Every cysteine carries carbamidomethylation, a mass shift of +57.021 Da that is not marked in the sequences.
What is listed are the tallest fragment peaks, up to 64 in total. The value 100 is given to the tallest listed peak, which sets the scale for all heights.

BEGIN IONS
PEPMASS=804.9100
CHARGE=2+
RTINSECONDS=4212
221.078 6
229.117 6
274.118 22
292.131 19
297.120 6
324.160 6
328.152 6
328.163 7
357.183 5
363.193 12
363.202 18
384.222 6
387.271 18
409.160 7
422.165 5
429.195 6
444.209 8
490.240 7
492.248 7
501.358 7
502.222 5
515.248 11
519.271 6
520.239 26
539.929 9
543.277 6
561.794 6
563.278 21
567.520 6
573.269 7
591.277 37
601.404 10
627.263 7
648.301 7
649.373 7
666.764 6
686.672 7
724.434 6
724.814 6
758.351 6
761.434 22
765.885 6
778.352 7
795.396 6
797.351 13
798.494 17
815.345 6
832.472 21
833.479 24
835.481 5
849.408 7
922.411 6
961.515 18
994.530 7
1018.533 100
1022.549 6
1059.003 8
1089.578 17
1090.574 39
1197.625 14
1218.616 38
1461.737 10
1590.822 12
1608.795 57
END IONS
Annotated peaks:
229.117 int VE
274.118 b3-H2O+
292.131 b3+
387.271 y3+
492.248 a5+
520.239 b5+
573.269 b6-H2O+
591.277 b6+
601.404 y5+
648.301 b7+
761.434 y6+
832.472 y7+
961.515 y8+
1018.533 y9+
1089.578 y10+
1218.616 y11+
1461.737 y14+
Leading candidate: FSGVEAGEACTIVLR 99%
Mods: only the fixed ones
Share of listed intensity explained: 45%
Cleavages seen: 10 of 14
Species: Schizosaccharomyces pombe

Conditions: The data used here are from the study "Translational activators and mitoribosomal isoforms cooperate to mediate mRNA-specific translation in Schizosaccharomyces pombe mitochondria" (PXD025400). Biological source: Schizosaccharomyces pombe 927. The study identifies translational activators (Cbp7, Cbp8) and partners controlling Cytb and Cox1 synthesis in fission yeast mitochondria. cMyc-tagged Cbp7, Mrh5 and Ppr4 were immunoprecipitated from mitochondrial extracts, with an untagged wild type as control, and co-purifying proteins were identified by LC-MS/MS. Sample conditions: material: mitochondria; extract: anti-cMyc immunoprecipitate. Peptides were generated by digestion with trypsin. For these measurements the instrument was timsTOF Pro.